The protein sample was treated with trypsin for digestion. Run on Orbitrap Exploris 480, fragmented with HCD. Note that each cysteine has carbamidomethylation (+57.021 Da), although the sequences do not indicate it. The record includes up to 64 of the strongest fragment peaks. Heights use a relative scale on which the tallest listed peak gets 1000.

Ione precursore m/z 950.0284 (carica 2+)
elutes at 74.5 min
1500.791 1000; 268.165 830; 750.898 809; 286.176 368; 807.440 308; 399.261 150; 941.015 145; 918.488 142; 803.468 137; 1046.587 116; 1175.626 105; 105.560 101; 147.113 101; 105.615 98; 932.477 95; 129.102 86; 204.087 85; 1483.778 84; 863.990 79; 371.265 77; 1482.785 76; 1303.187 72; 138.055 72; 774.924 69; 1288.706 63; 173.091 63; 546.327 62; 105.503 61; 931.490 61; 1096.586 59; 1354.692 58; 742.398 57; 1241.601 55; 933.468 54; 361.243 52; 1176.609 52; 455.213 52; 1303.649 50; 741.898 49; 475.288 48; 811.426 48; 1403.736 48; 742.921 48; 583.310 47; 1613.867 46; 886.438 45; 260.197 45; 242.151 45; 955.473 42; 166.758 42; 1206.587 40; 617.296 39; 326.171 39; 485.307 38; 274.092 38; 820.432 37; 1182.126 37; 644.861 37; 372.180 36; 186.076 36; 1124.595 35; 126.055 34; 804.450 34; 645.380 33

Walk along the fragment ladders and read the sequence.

With a charge of 2+, the precursor at m/z 950.0284 amounts to 1898.042 Da as a neutral molecule.

y series from the C-terminal end, starting value H2O + H+ (19.018):
y1 147.113: +128.095 = K
y2 260.197: +113.084 = L/I
y3 361.243: +101.046 = T
y4 475.288: +114.045 = N
y5 546.327: +71.039 = A
y(n) 803.468: +257.141 = a gap that may be E + K, or R + T (this step gives no order)
y(n) 918.488: +115.020 = D
y(n) 1046.587: +128.099 = K
y(n) 1175.626: +129.039 = E
y(n) 1288.706: +113.080 = L/I
y(n) 1403.736: +115.030 = D
y(n) 1500.791: +97.055 = P
y(n) 1613.867: +113.076 = L/I
Last y ion to MH+: 285.18 = a gap (residues unknown)

Stepping through the b ions from the N-terminus, beginning from a proton (1.007):
b2 173.091: +172.084 = a gap that may be A + T (this step gives no order)
b3 286.176: +113.085 = L/I
b4 399.261: +113.085 = L/I
b(n) 1096.586: +697.325 = a gap (residues unknown)

Partial sequence: <172.084>LLPDLEKD<257.141>ANTLK. Any L could be I.

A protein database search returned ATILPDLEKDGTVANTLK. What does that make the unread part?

The gap of 172.084 is AT, calculated 172.085.
The gap of 257.141 is GTV, calculated 257.138.
The whole peptide comes to 1898.036 Da, against 1898.042 measured.

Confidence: 0.99
Peak assignments: [(129.102, "y1-H2O+"), (147.113, "y1+"), (173.091, "b2+"), (260.197, "y2+"), (268.165, "b3-H2O+"), (286.176, "b3+"), (326.171, "internal LPD"), (361.243, "y3+"), (371.265, "a4+"), (399.261, "b4+"), (455.213, "internal PDLE"), (475.288, "y4+"), (546.327, "y5+"), (583.310, "internal PDLEK"), (644.861, "y12++"), (741.898, "y14-H2O++"), (742.398, "y14-H2O++ 13C"), (750.898, "y14++"), (803.468, "y8+"), (807.440, "y15++"), (811.426, "b16-H2O++"), (820.432, "b16++"), (863.990, "y16++"), (918.488, "y9+"), (941.015, "precursor-H2O++"), (1046.587, "y10+"), (1096.586, "b10+"), (1175.626, "y11+"), (1288.706, "y12+"), (1403.736, "y13+"), (1482.785, "y14-H2O+"), (1483.778, "y14-NH3+"), (1500.791, "y14+"), (1613.867, "y15+")]